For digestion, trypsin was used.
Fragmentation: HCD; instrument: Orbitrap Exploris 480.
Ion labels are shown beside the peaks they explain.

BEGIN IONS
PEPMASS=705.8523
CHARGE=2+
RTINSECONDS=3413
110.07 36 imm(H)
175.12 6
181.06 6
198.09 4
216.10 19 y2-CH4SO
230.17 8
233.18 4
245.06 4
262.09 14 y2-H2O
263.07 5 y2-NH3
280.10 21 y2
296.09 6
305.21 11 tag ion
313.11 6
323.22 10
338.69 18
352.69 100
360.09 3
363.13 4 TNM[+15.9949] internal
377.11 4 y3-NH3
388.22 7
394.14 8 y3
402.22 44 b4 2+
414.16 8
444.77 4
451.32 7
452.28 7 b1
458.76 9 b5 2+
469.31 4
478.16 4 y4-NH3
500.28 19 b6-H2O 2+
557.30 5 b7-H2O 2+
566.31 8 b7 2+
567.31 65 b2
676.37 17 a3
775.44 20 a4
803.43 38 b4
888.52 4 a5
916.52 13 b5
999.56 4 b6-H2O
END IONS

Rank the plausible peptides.
[+304.2071]-FDHVITNM[+15.9949]N (secure, 99%)

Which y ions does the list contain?
y2 and y3.